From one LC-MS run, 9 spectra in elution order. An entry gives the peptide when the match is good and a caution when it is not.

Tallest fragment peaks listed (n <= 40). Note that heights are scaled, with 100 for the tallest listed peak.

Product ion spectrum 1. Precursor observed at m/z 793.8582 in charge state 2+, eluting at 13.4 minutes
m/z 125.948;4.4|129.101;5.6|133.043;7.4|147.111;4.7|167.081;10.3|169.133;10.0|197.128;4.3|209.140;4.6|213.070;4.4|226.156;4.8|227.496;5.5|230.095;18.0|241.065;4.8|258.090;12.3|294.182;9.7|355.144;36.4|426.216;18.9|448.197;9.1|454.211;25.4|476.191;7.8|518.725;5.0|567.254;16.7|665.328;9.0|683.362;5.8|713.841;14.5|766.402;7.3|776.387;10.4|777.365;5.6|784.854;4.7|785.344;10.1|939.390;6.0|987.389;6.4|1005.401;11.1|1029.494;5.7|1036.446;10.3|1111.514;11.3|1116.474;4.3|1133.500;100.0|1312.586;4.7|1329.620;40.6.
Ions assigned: 129.101: y_1-18, 133.043: a_1, 147.111: y_1, 169.133: internal PV-28, 197.128: internal PV, 230.095: a_2, 258.090: b_2, 294.182: internal PPV, 355.144: b_3, 426.216: a_4, 454.211: b_4, 518.725: y_8^2, 567.254: y_9^2, 713.841: y_12^2, 784.854: parent-18^2, 785.344: parent-17^2, 939.390: y_7, 1036.446: y_8, 1116.474: y_9-17, 1133.500: y_9, 1312.586: y_11-17, 1329.620: y_11
Top candidate: C(+57.02)PPVPPPQQC(+57.02)QEK with a sodium ion in place of a proton (+21.982 Da) (unlocalised), probability 90%

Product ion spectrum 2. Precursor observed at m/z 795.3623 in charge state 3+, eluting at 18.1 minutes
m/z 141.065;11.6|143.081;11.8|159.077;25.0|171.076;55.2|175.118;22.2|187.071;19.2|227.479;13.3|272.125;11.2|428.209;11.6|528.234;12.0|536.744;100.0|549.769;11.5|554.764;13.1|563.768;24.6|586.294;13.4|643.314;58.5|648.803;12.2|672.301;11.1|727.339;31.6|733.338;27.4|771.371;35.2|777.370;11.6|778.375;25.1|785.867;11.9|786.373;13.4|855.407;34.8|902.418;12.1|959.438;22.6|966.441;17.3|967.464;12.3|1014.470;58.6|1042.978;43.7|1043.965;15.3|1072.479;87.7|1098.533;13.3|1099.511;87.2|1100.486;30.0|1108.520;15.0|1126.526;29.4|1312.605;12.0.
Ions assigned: 143.081: internal P(+15.99)G-28, 159.077: a_2, 171.076: internal P(+15.99)G, 175.118: y_1, 187.071: b_2, 272.125: a_3, 528.234: y_10-17^2, 536.744: y_10^2, 586.294: y_5, 643.314: y_6, 672.301: y_13^2, 733.338: y_22^3, 771.371: y_7, 902.418: y_8, 959.438: y_9, 1014.470: y_20^2, 1042.978: y_21^2, 1072.479: y_10, 1099.511: y_22^2
Top candidate: GEP(+15.99)GPGGRP(+15.99)GFP(+15.99)GTP(+15.99)GMQGPQGER, probability 20%; GEP(+15.99)GP(+15.99)GGRPGFP(+15.99)GTP(+15.99)GMQGPQGER, probability 20%; something else, probability 60%
The peaks do not settle the modification site.

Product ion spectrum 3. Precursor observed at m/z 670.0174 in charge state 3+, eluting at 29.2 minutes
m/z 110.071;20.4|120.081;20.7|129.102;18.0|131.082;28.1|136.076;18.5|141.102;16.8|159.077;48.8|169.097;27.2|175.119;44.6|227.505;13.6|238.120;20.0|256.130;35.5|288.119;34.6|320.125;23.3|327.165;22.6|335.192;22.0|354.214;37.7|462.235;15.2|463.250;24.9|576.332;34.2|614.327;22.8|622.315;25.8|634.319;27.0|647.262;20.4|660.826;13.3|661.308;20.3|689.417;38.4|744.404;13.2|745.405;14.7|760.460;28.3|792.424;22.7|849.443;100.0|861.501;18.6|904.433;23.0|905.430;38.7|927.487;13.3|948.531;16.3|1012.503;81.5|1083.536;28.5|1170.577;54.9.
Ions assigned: 129.102: y_1-18, 131.082: a_2, 159.077: b_2, 288.119: b_3, 335.192: y_3, 463.250: y_4, 576.332: y_5, 689.417: y_6, 760.460: y_7, 861.501: y_8, 948.531: y_9
Top candidate: SAELN(+0.98)KEVTSSTALIQTSK, probability 80%; SAELNKEVTSSTALIQTSK as its M+1 isotope, probability 5%; something else, probability 15%
Deamidation and a 13C precursor both add about 1 Da.
Protein match: IF rod domain-containing protein (KRT13, A0A3Q1LJB2); Position in protein: 296-314

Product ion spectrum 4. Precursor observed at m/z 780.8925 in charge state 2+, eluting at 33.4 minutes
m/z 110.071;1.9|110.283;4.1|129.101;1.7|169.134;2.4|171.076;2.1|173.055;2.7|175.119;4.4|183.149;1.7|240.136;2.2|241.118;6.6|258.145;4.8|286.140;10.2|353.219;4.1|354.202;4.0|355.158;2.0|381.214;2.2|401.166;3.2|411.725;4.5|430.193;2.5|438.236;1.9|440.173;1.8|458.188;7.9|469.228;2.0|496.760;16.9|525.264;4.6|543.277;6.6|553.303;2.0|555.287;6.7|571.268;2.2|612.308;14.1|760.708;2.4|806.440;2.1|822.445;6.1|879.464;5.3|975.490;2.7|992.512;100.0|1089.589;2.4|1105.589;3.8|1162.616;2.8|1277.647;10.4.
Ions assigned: no assignments
Top candidate: no confident match

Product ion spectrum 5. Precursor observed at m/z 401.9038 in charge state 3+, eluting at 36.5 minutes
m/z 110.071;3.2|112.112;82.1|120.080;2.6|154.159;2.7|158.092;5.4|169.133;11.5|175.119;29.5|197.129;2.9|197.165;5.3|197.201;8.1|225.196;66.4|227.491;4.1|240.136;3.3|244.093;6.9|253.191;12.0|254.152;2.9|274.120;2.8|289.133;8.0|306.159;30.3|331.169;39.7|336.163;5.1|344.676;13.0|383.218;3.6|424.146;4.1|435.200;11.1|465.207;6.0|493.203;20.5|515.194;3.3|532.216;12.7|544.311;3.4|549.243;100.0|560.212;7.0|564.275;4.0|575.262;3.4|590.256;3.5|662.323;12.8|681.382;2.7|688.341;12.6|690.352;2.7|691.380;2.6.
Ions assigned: no assignments
Top candidate: no peptide assigned

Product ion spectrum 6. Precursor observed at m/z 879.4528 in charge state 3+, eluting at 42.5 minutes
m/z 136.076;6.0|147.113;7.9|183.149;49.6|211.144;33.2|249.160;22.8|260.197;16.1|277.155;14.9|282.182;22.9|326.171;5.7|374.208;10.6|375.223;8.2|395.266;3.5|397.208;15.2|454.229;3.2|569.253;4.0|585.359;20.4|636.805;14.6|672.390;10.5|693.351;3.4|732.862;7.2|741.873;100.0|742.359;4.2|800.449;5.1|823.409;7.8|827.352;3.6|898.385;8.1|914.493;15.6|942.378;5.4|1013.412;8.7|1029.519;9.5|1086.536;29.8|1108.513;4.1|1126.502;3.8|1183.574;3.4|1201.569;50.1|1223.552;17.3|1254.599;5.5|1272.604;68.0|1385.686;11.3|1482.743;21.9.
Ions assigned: 147.113: y_1, 260.197: y_2, 942.378: b_7, 1183.574: b_9, 1254.599: b_10
Top candidate: VFLDC(+57.02)FC(+57.02)KIAAGIKNNSNGHQLK as its M+2 isotope, probability 50%; VFLDC(+57.02)FC(+57.02)KIAAGIKNNSN(+0.98)GHQLK as its M+1 isotope, probability 5%; something else, probability 45%
Deamidation and a 13C precursor both add about 1 Da.

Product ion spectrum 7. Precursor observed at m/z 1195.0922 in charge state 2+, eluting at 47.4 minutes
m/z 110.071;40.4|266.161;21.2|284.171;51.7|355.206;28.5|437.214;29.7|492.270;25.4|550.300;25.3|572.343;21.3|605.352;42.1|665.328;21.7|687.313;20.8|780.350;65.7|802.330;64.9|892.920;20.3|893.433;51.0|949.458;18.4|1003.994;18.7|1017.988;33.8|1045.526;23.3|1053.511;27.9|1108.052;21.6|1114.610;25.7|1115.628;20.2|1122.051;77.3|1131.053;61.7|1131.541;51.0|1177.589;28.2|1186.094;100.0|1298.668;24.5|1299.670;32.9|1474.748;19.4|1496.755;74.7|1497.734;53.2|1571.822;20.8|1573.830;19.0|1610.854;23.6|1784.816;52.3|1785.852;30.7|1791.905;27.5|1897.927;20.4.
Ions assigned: 110.071: imm. H, 266.161: y_2-18, 284.171: y_2, 355.206: y_3, 437.214: b_4, 492.270: y_4, 550.300: b_5, 605.352: y_5, 665.328: b_6, 780.350: b_7, 892.920: b_17^2, 893.433: b_8, 949.458: b_18^2, 1017.988: b_19^2, 1045.526: y_19^2, 1053.511: b_20^2, 1122.051: b_21^2, 1186.094: parent-18^2, 1496.755: y_14, 1784.816: b_17, 1897.927: b_18
Top candidate: AVEHLDDLPGALSELSDLHAHK + a sodium ion in place of a proton (+21.982 Da) (site open), probability 90%

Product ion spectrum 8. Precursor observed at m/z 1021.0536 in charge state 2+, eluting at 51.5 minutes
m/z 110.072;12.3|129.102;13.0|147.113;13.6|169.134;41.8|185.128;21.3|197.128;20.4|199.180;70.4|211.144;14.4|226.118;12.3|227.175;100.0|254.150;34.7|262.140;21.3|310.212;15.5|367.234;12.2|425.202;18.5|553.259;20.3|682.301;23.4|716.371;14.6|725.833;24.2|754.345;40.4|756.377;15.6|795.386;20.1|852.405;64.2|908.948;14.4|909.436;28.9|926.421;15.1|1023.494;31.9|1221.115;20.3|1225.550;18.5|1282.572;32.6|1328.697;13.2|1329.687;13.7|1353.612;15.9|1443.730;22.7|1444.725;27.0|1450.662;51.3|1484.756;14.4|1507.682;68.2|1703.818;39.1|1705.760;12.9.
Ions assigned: 199.180: a_2, 227.175: b_2, 310.212: b_3-18, 716.371: y_6
Top candidate: ILTATVDNANVVLQIDNAR as its M+1 isotope, probability 15%; ILTATVDN(+0.98)ANVVLQIDNAR, probability 10%; ILTATVDNAN(+0.98)VVLQIDNAR, probability 5%; something else, probability 70%

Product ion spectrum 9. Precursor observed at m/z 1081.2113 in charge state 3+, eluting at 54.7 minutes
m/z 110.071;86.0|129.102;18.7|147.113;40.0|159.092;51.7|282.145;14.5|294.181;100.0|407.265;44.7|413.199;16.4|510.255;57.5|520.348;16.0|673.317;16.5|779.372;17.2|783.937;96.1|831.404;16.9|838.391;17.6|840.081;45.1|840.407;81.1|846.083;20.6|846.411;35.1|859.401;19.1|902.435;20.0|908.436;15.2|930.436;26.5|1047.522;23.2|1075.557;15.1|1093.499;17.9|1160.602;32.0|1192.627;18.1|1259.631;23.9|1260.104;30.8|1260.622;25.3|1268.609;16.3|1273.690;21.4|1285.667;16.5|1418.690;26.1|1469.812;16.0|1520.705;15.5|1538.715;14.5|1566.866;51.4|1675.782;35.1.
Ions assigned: 110.071: imm. H, 129.102: y_1-18, 147.113: y_1, 159.092: imm. W, 282.145: b_3, 294.181: y_2, 407.265: y_3, 510.255: b_5, 520.348: y_4, 673.317: b_6, 783.937: y_13^2, 831.404: a_7, 838.391: b_15^2, 859.401: b_7, 902.435: a_8, 930.436: b_8, 1093.499: b_9, 1268.609: b_23^2, 1469.812: y_12, 1520.705: b_14-18, 1538.715: b_14, 1566.866: y_13, 1675.782: b_15
Top candidate: PPSLDYWAYSGSLTHPPLHESVTWIIFK, probability 99%
PTMs: none; Termini: one end was not made by the enzyme

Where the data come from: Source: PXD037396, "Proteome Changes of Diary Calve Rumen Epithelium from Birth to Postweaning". The origin of the sample is Bos taurus. Sample conditions: strain: Holstein; material: rumen epithelium. Digestion: trypsin. Instrument: Q Exactive HF; fragmentation: HCD.